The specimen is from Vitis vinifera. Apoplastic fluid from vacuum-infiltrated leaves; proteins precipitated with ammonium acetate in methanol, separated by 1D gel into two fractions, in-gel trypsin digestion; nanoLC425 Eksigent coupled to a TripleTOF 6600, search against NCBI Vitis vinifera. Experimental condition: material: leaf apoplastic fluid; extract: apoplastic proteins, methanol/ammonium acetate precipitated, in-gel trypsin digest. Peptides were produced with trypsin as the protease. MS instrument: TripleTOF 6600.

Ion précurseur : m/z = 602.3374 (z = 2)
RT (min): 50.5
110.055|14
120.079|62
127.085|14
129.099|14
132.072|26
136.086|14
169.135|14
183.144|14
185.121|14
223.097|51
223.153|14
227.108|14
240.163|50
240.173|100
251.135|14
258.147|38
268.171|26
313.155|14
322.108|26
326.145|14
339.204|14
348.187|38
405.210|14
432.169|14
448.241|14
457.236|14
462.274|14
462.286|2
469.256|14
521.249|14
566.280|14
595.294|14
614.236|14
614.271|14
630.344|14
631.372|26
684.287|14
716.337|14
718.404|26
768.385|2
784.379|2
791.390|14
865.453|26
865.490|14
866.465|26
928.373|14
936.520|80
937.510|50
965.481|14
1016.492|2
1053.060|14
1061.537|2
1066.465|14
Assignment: [Delta:H(2)C(2)]-QIAFSGILSNK, 0.80
Peaks accounted for:
110.055|14 ?
120.079|62 immonium F
127.085|14 a1
129.099|14 ?
132.072|26 ?
136.086|14 ?
169.135|14 ?
183.144|14 ?
185.121|14 ?
223.097|51 ?
223.153|14 ?
227.108|14 ?
240.163|50 ?
240.173|100 a2
251.135|14 b2-NH3
258.147|38 internal-SGI
268.171|26 b2
313.155|14 ?
322.108|26 ?
326.145|14 ?
339.204|14 b3
348.187|38 y3
405.210|14 internal-FSGI
432.169|14 ?
448.241|14 ?
457.236|14 ?
462.274|14 ?
462.286|2 ?
469.256|14 b4-NH3
521.249|14 ?
566.280|14 ?
595.294|14 ?
614.236|14 ?
614.271|14 ?
630.344|14 b6
631.372|26 y6
684.287|14 ?
716.337|14 ?
718.404|26 y7
768.385|2 ?
784.379|2 ?
791.390|14 ?
865.453|26 ?
865.490|14 y8
866.465|26 ?
928.373|14 ?
936.520|80 y9
937.510|50 y9 isotope
965.481|14 ?
1016.492|2 ?
1053.060|14 ?
1061.537|2 ?
1066.465|14 ?